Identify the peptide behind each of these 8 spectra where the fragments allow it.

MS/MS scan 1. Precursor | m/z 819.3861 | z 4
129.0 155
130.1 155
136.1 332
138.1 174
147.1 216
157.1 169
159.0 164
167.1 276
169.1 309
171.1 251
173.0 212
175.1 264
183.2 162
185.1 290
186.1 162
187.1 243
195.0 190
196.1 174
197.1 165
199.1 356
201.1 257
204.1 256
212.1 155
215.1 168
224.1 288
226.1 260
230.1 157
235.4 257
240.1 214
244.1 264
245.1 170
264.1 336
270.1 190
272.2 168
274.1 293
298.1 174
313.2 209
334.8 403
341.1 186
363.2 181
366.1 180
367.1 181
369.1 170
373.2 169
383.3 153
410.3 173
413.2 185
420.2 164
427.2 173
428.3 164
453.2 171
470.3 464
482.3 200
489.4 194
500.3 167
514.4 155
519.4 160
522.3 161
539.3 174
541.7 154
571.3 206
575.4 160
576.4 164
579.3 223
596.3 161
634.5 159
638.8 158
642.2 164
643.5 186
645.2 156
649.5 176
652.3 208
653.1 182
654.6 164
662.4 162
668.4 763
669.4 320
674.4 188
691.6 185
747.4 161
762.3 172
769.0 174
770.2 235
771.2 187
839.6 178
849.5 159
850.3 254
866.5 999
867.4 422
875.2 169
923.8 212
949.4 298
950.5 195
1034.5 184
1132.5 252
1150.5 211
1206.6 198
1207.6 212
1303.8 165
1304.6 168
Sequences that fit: not identified

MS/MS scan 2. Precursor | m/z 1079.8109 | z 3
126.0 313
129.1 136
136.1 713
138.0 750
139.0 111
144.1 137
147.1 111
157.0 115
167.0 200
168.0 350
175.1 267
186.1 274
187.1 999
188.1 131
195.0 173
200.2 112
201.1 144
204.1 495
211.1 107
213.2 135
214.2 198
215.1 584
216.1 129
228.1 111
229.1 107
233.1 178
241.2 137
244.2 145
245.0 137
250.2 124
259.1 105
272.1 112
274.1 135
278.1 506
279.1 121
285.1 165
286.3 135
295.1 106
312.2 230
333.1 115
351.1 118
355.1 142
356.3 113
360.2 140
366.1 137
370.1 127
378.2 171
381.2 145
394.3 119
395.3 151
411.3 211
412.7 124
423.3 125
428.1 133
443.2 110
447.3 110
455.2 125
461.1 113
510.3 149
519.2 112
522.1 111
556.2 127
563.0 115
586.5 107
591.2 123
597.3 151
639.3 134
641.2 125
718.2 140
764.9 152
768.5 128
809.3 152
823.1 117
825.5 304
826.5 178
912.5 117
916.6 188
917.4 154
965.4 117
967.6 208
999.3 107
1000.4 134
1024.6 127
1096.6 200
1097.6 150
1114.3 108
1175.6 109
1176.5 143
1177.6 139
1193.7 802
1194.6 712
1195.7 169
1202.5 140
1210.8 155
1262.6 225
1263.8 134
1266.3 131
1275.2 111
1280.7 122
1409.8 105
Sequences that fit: {"TLYNVEEEDNTPSTHFS(ph)PPSSPSMVVHR": "very likely, 85%", "TLYNVEEEDNTPS(ph)THFSPPSSPSMVVHR": "long shot, 5%", "TLYNVEEEDNTPST(ph)HFSPPSSPSMVVHR": "long shot, 5%"}
Too few site-determining ions to place the modification firmly.
Intensity explained: 36%; Order taken from the database: T1-L2, N4-T11, P12-T14, H15-S17, P19-S20, P22-M24
Assignments (top candidate): {"136.1": "imm Y", "175.1": "y1", "187.1": "a2", "215.1": "b2", "312.2": "y2", "378.2": "b3", "411.3": "y3", "510.3": "y4", "597.3": "y11²⁺", "823.1": "y14²⁺", "825.5": "y7", "826.5": "y7 isotope", "912.5": "y8", "965.4": "y17²⁺", "1096.6": "y10", "1097.6": "y10 isotope", "1193.7": "y11", "1194.6": "y11 isotope", "1262.6": "y12-H3PO4", "1263.8": "y12-H3PO4 isotope", "1275.2": "y23-H3PO4²⁺", "1409.8": "y13-H3PO4"}

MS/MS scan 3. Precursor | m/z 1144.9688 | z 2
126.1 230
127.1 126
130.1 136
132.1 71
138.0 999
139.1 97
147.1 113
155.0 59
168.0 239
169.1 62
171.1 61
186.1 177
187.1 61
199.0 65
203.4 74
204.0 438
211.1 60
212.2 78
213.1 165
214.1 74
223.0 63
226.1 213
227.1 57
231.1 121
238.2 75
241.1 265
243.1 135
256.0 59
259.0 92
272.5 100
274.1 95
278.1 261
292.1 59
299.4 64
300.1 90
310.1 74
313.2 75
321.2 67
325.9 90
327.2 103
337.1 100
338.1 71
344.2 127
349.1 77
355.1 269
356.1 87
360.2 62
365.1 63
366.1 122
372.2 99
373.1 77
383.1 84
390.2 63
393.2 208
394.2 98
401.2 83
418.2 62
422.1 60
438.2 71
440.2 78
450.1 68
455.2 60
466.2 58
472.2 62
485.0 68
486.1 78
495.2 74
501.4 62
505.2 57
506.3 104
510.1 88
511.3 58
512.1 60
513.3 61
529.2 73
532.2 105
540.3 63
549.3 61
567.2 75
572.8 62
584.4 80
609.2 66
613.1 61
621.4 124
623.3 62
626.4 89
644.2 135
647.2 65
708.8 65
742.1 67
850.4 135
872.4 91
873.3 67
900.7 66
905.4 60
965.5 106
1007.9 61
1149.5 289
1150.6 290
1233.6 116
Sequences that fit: not identified

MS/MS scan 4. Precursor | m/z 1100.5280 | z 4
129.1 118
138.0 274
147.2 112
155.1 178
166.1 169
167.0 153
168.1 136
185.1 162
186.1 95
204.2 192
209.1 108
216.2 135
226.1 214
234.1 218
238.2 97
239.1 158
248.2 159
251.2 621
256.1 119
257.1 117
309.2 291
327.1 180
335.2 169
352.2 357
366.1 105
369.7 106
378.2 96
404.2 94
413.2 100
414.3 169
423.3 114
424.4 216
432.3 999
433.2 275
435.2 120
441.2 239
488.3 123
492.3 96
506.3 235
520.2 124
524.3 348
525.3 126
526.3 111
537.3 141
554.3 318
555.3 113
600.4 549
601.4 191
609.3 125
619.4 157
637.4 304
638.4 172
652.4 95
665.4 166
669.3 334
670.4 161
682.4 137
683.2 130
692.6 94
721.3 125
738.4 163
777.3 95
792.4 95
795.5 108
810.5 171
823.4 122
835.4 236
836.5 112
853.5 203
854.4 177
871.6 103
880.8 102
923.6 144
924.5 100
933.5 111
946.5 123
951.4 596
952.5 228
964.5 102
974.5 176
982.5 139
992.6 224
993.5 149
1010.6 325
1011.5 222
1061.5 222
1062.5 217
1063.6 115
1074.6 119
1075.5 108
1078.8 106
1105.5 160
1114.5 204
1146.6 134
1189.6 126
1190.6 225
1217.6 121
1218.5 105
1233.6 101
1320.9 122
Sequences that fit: {"IHTTALTGQSPPLASGHQGEGDAPSVEPGATNIQQPSS(ph)PAPSTK": "very likely, 95%", "IHTTALTGQSPPLASGHQGEGDAPSVEPGATNIQQPS(ph)SPAPSTK": "long shot, 5%"}
Too few site-determining ions to place the modification firmly.
Intensity explained: 47%; Order taken from the database: I1-H2, T4-A5, P12-D22, A23-Q35, P36-S38, P39-A40
Assignments (top candidate): {"129.1": "y1-H2O", "147.2": "y1", "248.2": "y2", "251.2": "b2", "335.2": "y3", "352.2": "b3", "414.3": "y4-H2O", "432.3": "y4", "433.2": "y4 isotope", "506.3": "b5-H2O or b10²⁺", "524.3": "b5", "525.3": "b5 isotope", "554.3": "b11²⁺", "600.4": "y6", "601.4": "y6 isotope", "619.4": "b6-H2O", "637.4": "b6", "669.3": "y7-H3PO4", "670.4": "y7-H3PO4 isotope", "738.4": "b7", "795.5": "b8", "853.5": "y9-H3PO4", "923.6": "b9", "924.5": "b9 isotope", "951.4": "y9", "952.5": "y9 isotope", "982.5": "a10", "992.6": "b10-H2O or b20²⁺", "1010.6": "b10", "1011.5": "b10 isotope", "1061.5": "y10-H2O", "1078.8": "b22²⁺"}

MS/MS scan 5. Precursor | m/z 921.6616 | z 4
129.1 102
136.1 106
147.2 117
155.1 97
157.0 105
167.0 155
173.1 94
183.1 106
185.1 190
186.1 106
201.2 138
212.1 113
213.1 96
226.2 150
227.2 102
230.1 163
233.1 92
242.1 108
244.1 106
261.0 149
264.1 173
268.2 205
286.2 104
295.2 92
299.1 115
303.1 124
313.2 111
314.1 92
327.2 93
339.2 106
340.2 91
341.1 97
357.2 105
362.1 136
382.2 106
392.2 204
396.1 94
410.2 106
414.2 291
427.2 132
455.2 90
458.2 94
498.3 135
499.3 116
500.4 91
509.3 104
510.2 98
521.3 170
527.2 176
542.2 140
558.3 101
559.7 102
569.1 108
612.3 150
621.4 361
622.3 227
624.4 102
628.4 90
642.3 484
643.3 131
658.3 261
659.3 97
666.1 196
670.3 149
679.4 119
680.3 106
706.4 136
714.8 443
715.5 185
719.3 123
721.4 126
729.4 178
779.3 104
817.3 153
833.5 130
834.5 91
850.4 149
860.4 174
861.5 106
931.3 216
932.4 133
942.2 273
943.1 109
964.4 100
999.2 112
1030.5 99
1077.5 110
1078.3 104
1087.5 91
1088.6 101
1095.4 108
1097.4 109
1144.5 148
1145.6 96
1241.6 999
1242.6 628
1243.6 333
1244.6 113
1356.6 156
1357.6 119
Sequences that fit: {"MEPPSPTQEGGPS(ph)QNALPSTQLDPGGGLMAHEGGMK": "long shot, 30%", "MEPPSPT(ph)QEGGPSQNALPSTQLDPGGGLMAHEGGMK": "long shot, 25%", "MEPPS(ph)PTQEGGPSQNALPSTQLDPGGGLMAHEGGMK": "long shot, 20%", "MEPPSPTQEGGPSQNALPS(ph)TQLDPGGGLMAHEGGMK": "long shot, 5%"}
Too few site-determining ions to place the modification firmly.
Assignments (top candidate): {"129.1": "y1-H2O", "147.2": "y1", "233.1": "a2", "261.0": "b2", "392.2": "y4", "427.2": "a4", "455.2": "b4", "521.3": "y5", "542.2": "b5", "621.4": "y13²⁺", "658.3": "y6", "659.3": "y6 isotope", "729.4": "y7", "860.4": "y8", "861.5": "y8 isotope", "942.2": "y19²⁺", "1030.5": "y10", "1087.5": "y11", "1144.5": "y12", "1145.6": "y12 isotope", "1241.6": "y13", "1242.6": "y13 isotope", "1356.6": "y14", "1357.6": "y14 isotope"}

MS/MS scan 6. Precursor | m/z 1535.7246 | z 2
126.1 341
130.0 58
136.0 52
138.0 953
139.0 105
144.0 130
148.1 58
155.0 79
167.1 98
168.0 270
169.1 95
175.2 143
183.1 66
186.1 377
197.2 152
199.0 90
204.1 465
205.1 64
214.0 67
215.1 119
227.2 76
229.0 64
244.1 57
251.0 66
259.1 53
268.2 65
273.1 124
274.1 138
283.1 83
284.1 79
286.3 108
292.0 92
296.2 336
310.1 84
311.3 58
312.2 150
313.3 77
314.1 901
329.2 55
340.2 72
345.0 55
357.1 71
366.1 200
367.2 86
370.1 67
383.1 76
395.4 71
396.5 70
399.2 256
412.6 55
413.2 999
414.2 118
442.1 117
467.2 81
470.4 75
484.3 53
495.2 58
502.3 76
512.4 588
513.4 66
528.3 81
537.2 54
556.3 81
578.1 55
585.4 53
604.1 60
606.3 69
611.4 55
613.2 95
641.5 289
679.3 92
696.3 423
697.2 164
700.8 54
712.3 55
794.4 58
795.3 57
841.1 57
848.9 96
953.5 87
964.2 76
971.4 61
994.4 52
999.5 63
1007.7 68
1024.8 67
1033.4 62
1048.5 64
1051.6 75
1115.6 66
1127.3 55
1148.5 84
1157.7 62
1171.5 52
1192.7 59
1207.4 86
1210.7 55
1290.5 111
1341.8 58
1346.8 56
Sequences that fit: no peptide assigned

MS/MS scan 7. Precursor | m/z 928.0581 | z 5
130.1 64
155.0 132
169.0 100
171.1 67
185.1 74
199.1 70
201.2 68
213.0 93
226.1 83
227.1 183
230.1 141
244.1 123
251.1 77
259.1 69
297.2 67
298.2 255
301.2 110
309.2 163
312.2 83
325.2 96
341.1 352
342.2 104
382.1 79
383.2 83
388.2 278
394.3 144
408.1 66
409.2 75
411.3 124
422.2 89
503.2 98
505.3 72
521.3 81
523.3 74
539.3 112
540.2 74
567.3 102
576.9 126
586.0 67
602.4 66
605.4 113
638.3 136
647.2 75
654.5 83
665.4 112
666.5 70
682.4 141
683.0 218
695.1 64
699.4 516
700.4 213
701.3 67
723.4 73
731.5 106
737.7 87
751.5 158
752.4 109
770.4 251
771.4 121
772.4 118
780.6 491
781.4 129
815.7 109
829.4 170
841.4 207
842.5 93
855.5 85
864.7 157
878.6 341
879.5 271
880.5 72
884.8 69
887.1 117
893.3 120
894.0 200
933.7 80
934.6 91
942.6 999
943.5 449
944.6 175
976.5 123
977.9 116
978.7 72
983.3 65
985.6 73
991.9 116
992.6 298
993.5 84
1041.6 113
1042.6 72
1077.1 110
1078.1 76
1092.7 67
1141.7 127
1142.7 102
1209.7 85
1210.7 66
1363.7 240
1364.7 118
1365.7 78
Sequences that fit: {"TQT(ph)EGPRHSEEGLGPVQVVAEIPDQPEALQPGPGITAAPVDSGPK": "likely, 70%", "TQTEGPRHS(ph)EEGLGPVQVVAEIPDQPEALQPGPGITAAPVDSGPK": "long shot, 25%"}
Too few site-determining ions to place the modification firmly.
Assignments (top candidate): {"130.1": "y1-NH3", "226.1": "y2-H2O", "227.1": "y2-NH3", "230.1": "b2", "244.1": "y2", "301.2": "y3", "383.2": "a3", "388.2": "y4", "411.3": "b3", "503.2": "y5", "540.2": "b4", "605.4": "y13²⁺", "682.4": "y7-NH3 or y15²⁺", "699.4": "y7", "700.4": "y7 isotope", "731.5": "b14-H3PO4²⁺", "770.4": "y8", "771.4": "y8 isotope", "780.6": "b14²⁺", "841.4": "y9", "842.5": "y9 isotope", "878.6": "b16²⁺", "942.6": "y10 or b17²⁺", "976.5": "b9-H3PO4", "992.6": "b19-H3PO4²⁺", "1041.6": "b19²⁺", "1077.1": "b20²⁺", "1092.7": "b21-H3PO4²⁺", "1141.7": "b21²⁺", "1209.7": "y13", "1210.7": "y13 isotope", "1363.7": "y15", "1364.7": "y15 isotope"}

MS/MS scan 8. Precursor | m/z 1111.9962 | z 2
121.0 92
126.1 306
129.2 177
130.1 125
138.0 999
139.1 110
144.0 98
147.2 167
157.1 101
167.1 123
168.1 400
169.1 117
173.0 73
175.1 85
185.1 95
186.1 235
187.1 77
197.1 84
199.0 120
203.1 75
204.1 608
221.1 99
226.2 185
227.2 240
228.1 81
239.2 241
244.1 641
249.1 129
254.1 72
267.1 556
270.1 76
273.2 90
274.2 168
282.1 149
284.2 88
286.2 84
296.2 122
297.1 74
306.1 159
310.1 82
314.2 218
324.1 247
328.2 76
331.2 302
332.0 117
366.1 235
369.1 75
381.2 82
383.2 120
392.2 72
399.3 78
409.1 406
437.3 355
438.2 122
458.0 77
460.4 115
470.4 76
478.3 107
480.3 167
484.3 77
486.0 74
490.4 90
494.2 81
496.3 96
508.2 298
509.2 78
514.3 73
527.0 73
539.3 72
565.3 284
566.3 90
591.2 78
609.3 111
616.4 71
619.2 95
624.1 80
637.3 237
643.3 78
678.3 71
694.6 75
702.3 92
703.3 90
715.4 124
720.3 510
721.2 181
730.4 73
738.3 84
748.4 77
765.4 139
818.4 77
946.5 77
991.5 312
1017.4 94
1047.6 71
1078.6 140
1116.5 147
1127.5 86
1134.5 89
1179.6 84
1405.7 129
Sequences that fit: {"HEGLAET(ph)PETSPESLSFSPK": "near certain, 99%"}
Intensity explained: 46%; Order taken from the database: H1-E2, P8-E9, P12-E13
Assignments: {"129.2": "y1-H2O", "147.2": "y1", "226.2": "y2-H2O", "227.2": "y2-NH3", "239.2": "a2", "244.1": "y2", "249.1": "b2-H2O", "267.1": "b2", "296.2": "a3", "306.1": "b3-H2O", "324.1": "b3", "331.2": "y3", "437.3": "b4", "438.2": "b4 isotope", "478.3": "y4", "480.3": "a5", "508.2": "b5", "509.2": "b5 isotope", "565.3": "y5", "566.3": "y5 isotope", "609.3": "a6", "616.4": "b12-H3PO4²⁺", "619.2": "b6-H2O", "637.3": "b6", "678.3": "y6", "720.3": "b7-H3PO4", "721.2": "b7-H3PO4 isotope", "748.4": "y7-NH3", "765.4": "y7", "818.4": "b7", "946.5": "b9-H3PO4", "991.5": "y9", "1047.6": "b10-H3PO4", "1078.6": "y10", "1127.5": "b10-H2O", "1134.5": "b11-H3PO4", "1179.6": "y11", "1405.7": "y13"}

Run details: The analysed material came from Mus musculus. These spectra were measured on Orbitrap Fusion Lumos. Fragments were measured at unit resolution, so match them within 0.5 m/z.